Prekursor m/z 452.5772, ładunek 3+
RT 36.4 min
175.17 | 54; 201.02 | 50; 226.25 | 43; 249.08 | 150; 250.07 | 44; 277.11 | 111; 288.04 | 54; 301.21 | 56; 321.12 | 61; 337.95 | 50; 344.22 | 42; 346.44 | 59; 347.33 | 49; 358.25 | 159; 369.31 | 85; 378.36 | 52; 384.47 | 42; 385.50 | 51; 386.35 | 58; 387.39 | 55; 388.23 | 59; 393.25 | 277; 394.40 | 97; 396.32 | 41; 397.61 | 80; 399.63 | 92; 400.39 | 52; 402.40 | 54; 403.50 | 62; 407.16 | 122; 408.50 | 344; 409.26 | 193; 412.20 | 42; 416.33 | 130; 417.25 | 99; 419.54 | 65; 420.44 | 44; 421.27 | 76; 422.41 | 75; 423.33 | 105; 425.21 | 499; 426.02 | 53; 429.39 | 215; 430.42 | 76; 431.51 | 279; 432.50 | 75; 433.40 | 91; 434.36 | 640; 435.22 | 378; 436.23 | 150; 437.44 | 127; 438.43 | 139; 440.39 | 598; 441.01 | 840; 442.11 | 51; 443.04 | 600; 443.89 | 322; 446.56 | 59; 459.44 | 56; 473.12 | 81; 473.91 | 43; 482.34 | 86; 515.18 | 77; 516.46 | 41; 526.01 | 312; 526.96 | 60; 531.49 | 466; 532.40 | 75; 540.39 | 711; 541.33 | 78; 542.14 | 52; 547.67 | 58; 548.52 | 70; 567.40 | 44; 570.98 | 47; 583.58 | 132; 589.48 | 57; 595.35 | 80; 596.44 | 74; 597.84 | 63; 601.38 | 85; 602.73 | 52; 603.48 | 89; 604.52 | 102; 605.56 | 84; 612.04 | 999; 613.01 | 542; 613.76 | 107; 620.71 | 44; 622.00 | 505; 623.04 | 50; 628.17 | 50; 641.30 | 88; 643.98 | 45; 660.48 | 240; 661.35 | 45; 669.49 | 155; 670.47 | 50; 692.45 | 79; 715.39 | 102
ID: LYRPANTFVM[+15.9949]K [confident, 99%]
Elemental formula: C62H98N16O16S
Theoretical neutral mass: 1354.7067 Da
Precursor mass error: +2.2 ppm
Explained intensity: 20%
Bond coverage: 7 of 10
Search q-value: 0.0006
Protein match: Large ribosomal subunit protein bL20 (rplT, Q189N4)
Protein positions: 31-41
Protein's organism: Clostridioides difficile
Order not shown by the fragments: P4-A5, V9-K11
Ions assigned: 249.08 a2 | 277.11 b2 | 358.25 b6++ | 393.25 y3 | 394.40 y3 M+1 | 408.50 b7++ | 416.33 b3-NH3 | 433.40 b3 | 482.34 b8++ | 540.39 y4 or y9++ | 601.38 b5 | 622.00 y10++ | 641.30 y5 | 715.39 b6

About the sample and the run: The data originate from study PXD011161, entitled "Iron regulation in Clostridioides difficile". Organism of origin: Clostridioides difficile 050-P50-2011. Sample conditions: material: cells (cytoplasmic proteome); genotype: wild type; treatment: low iron; dose: 0.2 µM iron; time: exponential growth phase; medium: Clostridium difficile minimal medium (CDMM). Protease used: trypsin. Fragmentation: CID; instrument: LTQ Orbitrap Elite. Fragments were measured at unit resolution, so match them within 0.5 m/z.